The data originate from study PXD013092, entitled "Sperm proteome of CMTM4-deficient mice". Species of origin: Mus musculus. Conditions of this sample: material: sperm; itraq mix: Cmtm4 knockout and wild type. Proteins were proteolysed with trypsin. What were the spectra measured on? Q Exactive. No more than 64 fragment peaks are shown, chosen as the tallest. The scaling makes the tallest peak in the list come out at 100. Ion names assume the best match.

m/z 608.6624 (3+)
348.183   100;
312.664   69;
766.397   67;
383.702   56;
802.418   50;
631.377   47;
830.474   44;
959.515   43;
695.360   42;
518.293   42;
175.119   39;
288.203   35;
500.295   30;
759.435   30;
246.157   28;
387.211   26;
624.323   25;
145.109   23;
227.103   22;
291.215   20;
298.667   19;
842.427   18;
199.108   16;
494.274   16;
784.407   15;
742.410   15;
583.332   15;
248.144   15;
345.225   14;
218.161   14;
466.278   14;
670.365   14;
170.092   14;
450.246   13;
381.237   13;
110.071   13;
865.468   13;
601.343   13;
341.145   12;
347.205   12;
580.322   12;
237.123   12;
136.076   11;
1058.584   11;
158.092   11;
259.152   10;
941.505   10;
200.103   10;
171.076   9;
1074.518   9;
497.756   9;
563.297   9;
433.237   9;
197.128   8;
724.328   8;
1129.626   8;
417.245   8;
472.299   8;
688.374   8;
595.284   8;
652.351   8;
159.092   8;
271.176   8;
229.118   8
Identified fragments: {"b5++": 348.183, "b4++": 312.664, "b6": 766.397, "b6++": 383.702, "y5": 631.377, "y7": 830.474, "y8": 959.515, "b5": 695.360, "y4": 518.293, "y1": 175.119, "y2": 288.203, "y6": 759.435, "b4": 624.323, "tag ion": 145.109, "y6-NH3": 742.410, "b3++": 248.144, "b2": 381.237, "immonium H": 110.071, "b7": 865.468, "y9": 1058.584, "y1-NH3": 158.092, "y8-H2O": 941.505, "int. AQ": 200.103, "b8++": 497.756, "b7++": 433.237, "y10": 1129.626, "y3": 417.245, "y2-NH3": 271.176, "int. VE": 229.118}
Ranked matches:
1. (+144.10)-VHNEAAVEAQITELR [high]
PTMs: an iTRAQ 4-plex tag on the N-terminus; Explained intensity: 61%; Backbone bonds with an ion: 13 of 14; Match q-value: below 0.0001; Organism: Mus musculus; Residues the ladder does not order: V1-H2